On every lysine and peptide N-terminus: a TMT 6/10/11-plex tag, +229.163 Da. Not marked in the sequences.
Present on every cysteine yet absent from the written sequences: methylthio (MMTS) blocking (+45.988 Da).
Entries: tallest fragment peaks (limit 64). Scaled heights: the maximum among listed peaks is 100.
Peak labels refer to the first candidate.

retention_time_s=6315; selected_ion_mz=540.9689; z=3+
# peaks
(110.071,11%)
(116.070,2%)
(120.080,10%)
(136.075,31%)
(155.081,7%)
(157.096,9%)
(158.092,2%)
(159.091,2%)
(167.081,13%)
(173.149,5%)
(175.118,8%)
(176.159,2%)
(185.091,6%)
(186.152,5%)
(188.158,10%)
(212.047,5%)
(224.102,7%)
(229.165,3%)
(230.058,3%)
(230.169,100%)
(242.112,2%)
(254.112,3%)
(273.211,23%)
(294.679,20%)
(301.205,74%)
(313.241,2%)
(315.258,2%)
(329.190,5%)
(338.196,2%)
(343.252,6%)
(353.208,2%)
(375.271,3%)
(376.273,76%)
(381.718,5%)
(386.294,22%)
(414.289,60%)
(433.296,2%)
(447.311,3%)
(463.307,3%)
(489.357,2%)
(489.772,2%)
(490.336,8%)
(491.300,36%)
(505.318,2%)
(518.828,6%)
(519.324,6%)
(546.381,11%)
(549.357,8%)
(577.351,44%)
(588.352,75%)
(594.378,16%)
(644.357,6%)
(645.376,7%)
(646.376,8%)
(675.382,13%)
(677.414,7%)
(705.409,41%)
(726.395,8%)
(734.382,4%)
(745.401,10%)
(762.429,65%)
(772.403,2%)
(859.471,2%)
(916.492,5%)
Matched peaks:
  230.17 cleaved tag
  376.27 y1+
  588.35 y3+
  301.21 b1+
  762.43 b5+
  414.29 b2+
  577.35 b3+
  705.41 b4+
  491.30 y2+
  136.08 immonium Y
  273.21 a1+
  386.29 a2+
  294.68 y3++
  167.08 int(PS-H2O)
  675.38 y4+
  745.40 b5-NH3+
  157.10 int(PS-CO)
  549.36 a3+
  224.10 int(GPS-H2O)
  677.41 a4+
  155.08 int(GP)
  185.09 int(PS)
  916.49 y7+
  329.19 y4-H2O++
  242.11 int(GPS)
  338.20 y4++
Interpretation: AIYQGPSSPDK (very strong)
Mods: only the fixed ones | Molecular formula: C67[13C]8H119N15[15N]2O22 | Calculated mass: 1619.8925 Da | Cleavages seen: 9 of 10 | From protein: Catechol O-methyltransferase (Comt, P22734) | Precursor neutral mass: 1619.885 Da | Residues whose order the peaks leave open: P6-S7

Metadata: Organisms in this study: Mus musculus and Rattus norvegicus. The study asks how soluble guanylyl cyclase (GC1) alpha subunit transfers nitrosothiols to other proteins (transnitrosation) under oxidative stress, including to oxidized thioredoxin 1 and RhoA. Cysteine S-nitrosation targets were identified by TMT-labelled quantitative proteomics with biotin-switch enrichment of modified peptides. For digestion, trypsin was used. Recorded on Q Exactive HF.